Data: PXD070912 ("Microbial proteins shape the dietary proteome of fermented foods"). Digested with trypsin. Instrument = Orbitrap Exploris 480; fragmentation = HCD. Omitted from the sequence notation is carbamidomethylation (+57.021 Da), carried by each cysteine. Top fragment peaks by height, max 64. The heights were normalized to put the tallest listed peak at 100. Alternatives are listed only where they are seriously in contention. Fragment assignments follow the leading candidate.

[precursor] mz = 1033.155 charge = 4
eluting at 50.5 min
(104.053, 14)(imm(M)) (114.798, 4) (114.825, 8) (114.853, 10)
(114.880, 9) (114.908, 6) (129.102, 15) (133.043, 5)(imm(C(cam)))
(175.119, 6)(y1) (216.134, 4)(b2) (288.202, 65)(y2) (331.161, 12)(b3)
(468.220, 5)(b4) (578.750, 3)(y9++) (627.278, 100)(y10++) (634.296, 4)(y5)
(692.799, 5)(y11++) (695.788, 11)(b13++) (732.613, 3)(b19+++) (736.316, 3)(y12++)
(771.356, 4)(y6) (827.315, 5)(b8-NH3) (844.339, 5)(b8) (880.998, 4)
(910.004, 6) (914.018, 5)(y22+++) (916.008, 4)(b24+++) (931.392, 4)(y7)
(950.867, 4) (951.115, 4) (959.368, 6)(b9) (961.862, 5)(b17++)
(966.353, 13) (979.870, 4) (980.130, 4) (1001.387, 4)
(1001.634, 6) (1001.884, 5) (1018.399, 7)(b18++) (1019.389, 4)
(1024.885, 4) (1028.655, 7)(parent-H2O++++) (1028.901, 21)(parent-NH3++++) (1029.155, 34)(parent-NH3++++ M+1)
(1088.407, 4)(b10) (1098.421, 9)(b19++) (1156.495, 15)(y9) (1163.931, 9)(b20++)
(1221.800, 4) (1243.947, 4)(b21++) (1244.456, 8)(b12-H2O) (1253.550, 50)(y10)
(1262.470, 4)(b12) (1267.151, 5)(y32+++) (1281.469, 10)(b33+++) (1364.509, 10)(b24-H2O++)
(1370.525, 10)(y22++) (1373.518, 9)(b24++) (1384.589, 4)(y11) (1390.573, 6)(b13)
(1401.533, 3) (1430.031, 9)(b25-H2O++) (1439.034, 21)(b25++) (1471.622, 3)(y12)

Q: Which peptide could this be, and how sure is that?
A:
1. KSDHSSSDDESSKPCCDLCMCTASMPPQCHCADIR [secure]

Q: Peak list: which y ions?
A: y1, y2, y5, y6, y7, y9, y10, y11, y12, y22 and y32.

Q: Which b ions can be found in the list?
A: b2, b3, b4, b8, b9, b10, b12, b13, b17, b18, b19, b20, b21, b24, b25 and b33.

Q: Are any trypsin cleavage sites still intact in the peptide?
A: The count is 1, after K1.

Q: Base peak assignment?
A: Peak at m/z 627.278, assigned y10++: the last 10 residues (PPQCHCADIR), charge 2+.